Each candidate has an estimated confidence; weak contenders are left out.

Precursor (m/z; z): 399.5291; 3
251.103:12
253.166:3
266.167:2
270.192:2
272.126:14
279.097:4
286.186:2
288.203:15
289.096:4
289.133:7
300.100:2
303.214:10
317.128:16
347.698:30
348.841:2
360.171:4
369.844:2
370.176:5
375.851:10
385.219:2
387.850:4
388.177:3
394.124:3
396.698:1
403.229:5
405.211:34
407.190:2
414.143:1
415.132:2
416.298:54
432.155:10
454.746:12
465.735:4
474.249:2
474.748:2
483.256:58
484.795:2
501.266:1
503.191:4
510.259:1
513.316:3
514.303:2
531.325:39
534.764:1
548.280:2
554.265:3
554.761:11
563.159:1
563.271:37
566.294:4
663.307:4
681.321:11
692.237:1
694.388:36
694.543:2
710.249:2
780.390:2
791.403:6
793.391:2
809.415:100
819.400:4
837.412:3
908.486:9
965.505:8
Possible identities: {"AC[+57.0215]GVDYDIRK": "99%"}
Modified residues: carbamidomethylation on C2
Chemical formula: C50H81N15O17S
Theoretical neutral mass: 1195.5656 Da
Backbone bonds with an ion: 8 of 9
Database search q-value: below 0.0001
Species: Myxococcus xanthus
Observed mass: 1195.565 Da
Stretches of unproven order: R9-K10
Interpreted peaks: 251.103 (int(DY-CO)); 266.167 (y4^2+); 270.192 (int(IR)); 272.126 (int(GVD)); 279.097 (int(DY)); 286.186 (y2-NH3); 289.096 (b3); 303.214 (y2); 317.128 (int(C[+57.0215]GV)); 347.698 (y5^2+); 375.851 (y9^3+); 385.219 (int(DIR)); 394.124 (int(DYD)); 396.698 (y6-NH3^2+); 405.211 (y6^2+); 416.298 (y3); 432.155 (int(C[+57.0215]GVD)); 454.746 (y7^2+); 474.249 (y8-H2O^2+); 474.748 (y8-NH3^2+); 483.256 (y8^2+); 503.191 (b5); 513.316 (y4-H2O); 514.303 (y4-NH3); 531.325 (y4); 548.280 (int(YDIR)); 554.265 (y9-H2O^2+); 554.761 (y9-NH3^2+); 563.271 (y9^2+); 694.388 (y5); 791.403 (y6-H2O); 809.415 (y6); 908.486 (y7); 965.505 (y8)

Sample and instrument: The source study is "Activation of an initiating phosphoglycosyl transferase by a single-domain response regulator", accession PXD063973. Material from Myxococcus xanthus DK 1622 was analysed. Experimental condition: strain: DK1622 background; material: cells. The peptides come from proteins digested with trypsin. MS/MS on Orbitrap Exploris 480, fragmentation by HCD.